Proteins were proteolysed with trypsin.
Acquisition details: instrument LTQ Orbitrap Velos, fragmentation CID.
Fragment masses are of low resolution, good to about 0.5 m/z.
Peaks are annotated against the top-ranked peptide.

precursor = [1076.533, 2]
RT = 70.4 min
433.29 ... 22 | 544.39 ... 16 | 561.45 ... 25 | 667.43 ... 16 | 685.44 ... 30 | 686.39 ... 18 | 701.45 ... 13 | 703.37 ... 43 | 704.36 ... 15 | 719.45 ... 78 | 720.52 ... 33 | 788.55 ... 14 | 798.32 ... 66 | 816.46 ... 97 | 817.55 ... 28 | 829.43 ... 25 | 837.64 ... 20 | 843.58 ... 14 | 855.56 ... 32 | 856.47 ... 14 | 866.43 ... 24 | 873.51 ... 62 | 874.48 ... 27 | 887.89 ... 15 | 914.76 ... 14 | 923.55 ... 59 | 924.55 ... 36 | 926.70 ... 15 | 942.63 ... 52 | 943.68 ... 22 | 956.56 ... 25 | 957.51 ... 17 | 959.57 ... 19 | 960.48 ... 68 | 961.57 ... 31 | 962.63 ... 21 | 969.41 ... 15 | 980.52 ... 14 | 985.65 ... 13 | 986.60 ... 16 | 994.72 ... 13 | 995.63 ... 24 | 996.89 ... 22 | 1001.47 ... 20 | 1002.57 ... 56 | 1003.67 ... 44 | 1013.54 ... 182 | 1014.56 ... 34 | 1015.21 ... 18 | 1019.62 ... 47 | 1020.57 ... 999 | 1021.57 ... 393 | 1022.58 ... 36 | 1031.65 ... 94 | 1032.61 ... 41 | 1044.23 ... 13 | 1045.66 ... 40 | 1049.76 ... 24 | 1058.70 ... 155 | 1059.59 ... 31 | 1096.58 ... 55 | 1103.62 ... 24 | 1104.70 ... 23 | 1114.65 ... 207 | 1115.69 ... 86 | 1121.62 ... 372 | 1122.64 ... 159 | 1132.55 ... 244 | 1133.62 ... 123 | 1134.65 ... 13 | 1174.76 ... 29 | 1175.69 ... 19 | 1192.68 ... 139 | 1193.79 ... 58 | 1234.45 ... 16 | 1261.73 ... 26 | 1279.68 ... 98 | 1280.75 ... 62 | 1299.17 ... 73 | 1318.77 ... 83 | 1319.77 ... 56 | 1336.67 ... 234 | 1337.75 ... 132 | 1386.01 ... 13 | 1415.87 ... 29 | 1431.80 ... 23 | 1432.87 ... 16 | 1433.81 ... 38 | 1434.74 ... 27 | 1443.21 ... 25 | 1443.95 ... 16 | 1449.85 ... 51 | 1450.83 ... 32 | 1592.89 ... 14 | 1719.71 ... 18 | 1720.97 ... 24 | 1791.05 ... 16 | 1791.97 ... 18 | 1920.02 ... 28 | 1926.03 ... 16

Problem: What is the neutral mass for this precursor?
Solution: M = (m/z − 1.00728) × 2 = 2151.051 Da.

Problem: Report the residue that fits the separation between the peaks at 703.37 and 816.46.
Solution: The residue mass of leucine or isoleucine (L/I) is 113.08, which matches the gap of 113.09.

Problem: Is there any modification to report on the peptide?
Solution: No modification to report.

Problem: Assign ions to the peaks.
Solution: y7 719.45 | y8 +F 866.43 | y9 +G 923.55 | y10 +P 1020.57 | y11 +T 1121.62 | y12 +A 1192.68 | y13 +S 1279.68 | y14 +G 1336.67 | y15 +L 1449.85 | b6 703.37 | b7 +L 816.46 | b8 +G 873.51 | b9 +S 960.48 | b10 +A 1031.65 | b11 +T 1132.55 | b14 +PGF 1433.81 | y10-H2O 1002.57 | y11-H2O 1103.62 | y12-H2O 1174.76 | y13-H2O 1261.73 | y14-H2O 1318.77 | y15-H2O 1431.80 | b6-H2O 685.44 | b8-H2O 855.56 | b9-H2O 942.63 | b10-H2O 1013.54 | b11-H2O 1114.65 | b14-H2O 1415.87 | b6 iso1 704.36 | y7 iso1 720.52 | b7 iso1 817.55 | b8-H2O iso1 856.47 | b8 iso1 874.48 | y9 iso1 924.55 | b9-H2O iso1 943.68 | b9 iso1 961.57 | y10-H2O iso1 1003.67 | y10 iso1 1021.57 | b10 iso1 1032.61 | b11-H2O iso1 1115.69 | y11 iso1 1122.64 | b11 iso1 1133.62 | y12 iso1 1193.79 | y13 iso1 1280.75 | y14 iso1 1337.75 | y15-H2O iso1 1432.87 | b14 iso1 1434.74 | y15 iso1 1450.83

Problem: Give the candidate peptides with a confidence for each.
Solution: SEIMELLGSATPGFGTQAQSK - 0.99

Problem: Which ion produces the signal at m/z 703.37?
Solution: The ion at m/z 703.37 is b6, corresponding to the first 6 residues (SEIMEL), charge 1+.

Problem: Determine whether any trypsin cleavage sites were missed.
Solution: The peptide contains none.